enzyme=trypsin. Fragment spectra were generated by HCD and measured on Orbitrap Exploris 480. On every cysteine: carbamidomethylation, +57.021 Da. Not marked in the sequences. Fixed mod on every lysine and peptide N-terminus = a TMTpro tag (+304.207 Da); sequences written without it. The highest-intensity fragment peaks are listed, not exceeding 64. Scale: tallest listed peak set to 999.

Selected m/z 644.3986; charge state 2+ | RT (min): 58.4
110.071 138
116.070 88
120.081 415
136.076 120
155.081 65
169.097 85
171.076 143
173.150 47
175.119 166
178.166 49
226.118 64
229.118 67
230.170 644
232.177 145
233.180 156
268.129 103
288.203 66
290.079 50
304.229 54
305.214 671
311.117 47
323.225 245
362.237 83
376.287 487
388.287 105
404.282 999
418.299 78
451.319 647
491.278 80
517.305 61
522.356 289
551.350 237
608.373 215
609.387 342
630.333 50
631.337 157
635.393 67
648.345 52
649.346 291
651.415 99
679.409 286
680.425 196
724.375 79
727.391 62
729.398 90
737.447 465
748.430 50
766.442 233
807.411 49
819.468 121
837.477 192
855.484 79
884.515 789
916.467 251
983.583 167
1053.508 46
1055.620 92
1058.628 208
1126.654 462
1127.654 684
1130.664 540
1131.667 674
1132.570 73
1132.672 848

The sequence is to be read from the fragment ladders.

Precursor: m/z 644.3986; charge: 2+; neutral mass: 1286.783 Da.

y ladder, read from the C-terminal end, beginning with water plus a proton (19.018):
y1 451.319: +432.301 = K(+304.21)
y2 522.356: +71.037 = A
y3 609.387: +87.031 = S
y4 680.425: +71.038 = A
y5 737.447: +57.022 = G
y6 884.515: +147.068 = F
Going from the last y ion to the whole peptide (MH+): 403.27 = V with the terminal +304.21

b ladder (N-terminus first), start = proton (1.007):
b1 404.282: +403.275 = V with the terminal +304.21
b2 551.350: +147.068 = F
b3 608.373: +57.023 = G
b4 679.409: +71.036 = A
b5 766.442: +87.033 = S
b6 837.477: +71.035 = A
From the last b ion to the whole peptide (MH+ - H2O): 432.30 = K(+304.21)

Assigned peptide VFGASAK, theoretical mass 1286.784 Da.

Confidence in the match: near certain, 99%
Marked peaks: y_1 451.319, y_2 522.356, y_3 609.387, y_4 680.425, y_5 737.447, y_6 884.515, b_1 404.282, b_2 551.350, b_3 608.373, b_4 679.409, b_5 766.442, b_6 837.477, b_5-H2O 748.430, b_6-H2O 819.468, a_1 376.287, a_4 651.415, precursor-H2O^2 635.393, imm. F 120.081, cleaved tag 305.214